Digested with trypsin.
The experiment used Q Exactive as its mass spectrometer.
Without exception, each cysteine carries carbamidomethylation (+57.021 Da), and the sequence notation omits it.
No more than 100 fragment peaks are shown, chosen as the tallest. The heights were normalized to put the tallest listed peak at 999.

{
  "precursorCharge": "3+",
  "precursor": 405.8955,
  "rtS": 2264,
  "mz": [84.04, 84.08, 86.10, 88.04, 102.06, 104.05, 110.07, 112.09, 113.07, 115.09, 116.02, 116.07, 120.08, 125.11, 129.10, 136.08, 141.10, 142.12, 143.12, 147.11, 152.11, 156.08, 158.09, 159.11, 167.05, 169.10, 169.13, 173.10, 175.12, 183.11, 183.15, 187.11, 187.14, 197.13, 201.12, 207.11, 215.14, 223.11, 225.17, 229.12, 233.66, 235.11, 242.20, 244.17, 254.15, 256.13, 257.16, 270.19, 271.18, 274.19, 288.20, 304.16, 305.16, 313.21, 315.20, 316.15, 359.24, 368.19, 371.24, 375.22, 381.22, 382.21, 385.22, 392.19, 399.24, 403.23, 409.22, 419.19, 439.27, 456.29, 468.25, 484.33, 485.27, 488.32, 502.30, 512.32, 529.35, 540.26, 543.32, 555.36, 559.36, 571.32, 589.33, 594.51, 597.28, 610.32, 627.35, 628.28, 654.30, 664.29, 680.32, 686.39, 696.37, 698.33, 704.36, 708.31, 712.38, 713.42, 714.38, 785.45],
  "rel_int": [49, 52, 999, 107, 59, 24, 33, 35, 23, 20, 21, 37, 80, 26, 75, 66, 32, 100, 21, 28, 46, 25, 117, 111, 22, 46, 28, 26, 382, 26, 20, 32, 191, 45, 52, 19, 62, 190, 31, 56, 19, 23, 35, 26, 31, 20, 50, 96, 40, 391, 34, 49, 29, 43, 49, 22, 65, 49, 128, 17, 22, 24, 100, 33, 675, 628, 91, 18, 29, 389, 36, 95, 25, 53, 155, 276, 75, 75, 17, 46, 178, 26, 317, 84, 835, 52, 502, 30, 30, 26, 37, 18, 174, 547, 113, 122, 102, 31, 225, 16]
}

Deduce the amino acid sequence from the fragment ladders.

The neutral mass of the precursor (m/z 405.8955, 3+) is 1214.665 Da.

y series, read from the C-terminus, beginning at water plus a proton (19.018):
y1 175.12: +156.10 = R
y2 274.19: +99.07 = V
y3 403.23: +129.04 = E
y4 502.30: +99.07 = V
y5 589.33: +87.03 = S
y6 704.36: +115.03 = D
From the final y ion to the full peptide (MH+): 511.31 = a gap that this step does not resolve

b ladder as read from the N-terminus, with a proton (1.007) as the base:
b2 270.19: +269.18 = maybe L/I + R; order not shown
b3 399.24: +129.05 = E
b4 512.32: +113.08 = L/I
b5 627.35: +115.03 = D
b6 714.38: +87.03 = S

Combined: {269.18}ELDSVEVR. These steps give only the mass of each gap. L = Leu or Ile.

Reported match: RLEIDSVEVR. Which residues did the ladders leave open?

- RL: calculated 269.185, observed 269.18
Peptide mass: 1214.662 Da (calculated).

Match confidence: near certain
Fragment annotation:
84.04 → immonium E-H2O
86.10 → immonium L/I
88.04 → immonium D
102.06 → immonium E
112.09 → immonium R-NH3
158.09 → y1-NH3+
159.11 → internal SV-CO
169.10 → internal SV-H2O
175.12 → y1+
187.11 → internal SV
201.12 → internal ID-CO
229.12 → internal ID
242.20 → a2+
257.16 → y2-NH3+
270.19 → b2+
274.19 → y2+
316.15 → internal IDS
371.24 → a3+
381.22 → b3-H2O+
382.21 → b3-NH3+
385.22 → y3-H2O+
399.24 → b3+
403.23 → y3+
484.33 → a4+
485.27 → y4-NH3+
502.30 → y4+
512.32 → b4+
571.32 → y5-H2O+
589.33 → y5+
610.32 → b5-NH3+
627.35 → b5+
696.37 → b6-H2O+
704.36 → y6+
714.38 → b6+